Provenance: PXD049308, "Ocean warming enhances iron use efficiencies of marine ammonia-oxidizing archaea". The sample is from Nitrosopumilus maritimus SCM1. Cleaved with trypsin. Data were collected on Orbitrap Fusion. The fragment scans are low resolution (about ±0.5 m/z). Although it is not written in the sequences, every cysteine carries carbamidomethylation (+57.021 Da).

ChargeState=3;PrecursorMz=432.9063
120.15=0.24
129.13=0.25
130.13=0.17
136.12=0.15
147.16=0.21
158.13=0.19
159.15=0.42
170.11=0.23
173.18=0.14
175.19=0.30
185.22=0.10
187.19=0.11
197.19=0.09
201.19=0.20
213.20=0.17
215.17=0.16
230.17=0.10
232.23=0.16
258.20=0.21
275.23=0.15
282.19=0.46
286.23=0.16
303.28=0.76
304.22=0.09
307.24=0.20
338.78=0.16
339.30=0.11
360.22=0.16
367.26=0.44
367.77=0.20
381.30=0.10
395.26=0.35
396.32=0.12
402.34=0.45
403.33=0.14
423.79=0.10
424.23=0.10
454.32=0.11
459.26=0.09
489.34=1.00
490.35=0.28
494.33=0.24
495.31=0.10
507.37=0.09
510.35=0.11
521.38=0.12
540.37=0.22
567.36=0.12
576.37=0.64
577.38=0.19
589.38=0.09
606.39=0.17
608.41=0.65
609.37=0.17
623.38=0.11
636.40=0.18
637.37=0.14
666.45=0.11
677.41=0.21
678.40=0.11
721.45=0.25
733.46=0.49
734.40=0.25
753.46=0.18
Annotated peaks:
489.34: y5
303.28: y3
608.41: b6
576.37: y6
282.19: b3
402.34: y4
367.26: a4
395.26: b4
175.19: y1
490.35: y5+i
721.45: b7
494.33: b5
577.38: y6+i
158.13: y1-NH3
609.37: b6+i
215.17: y2-NH3
286.23: y3-NH3
232.23: y2
403.33: y4+i
396.32: b4+i
495.31: b5+i
Candidate: SGHIVNLSSVAGR (prob. 0.99)
PTMs: none
Elemental formula: C54H93N19O18
Calculated mass: 1295.6946 Da
Explained intensity: 50%
Bond coverage: 10 of 12
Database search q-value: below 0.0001
Species: Nitrosopumilus maritimus
Stretches of unproven order: S1-H3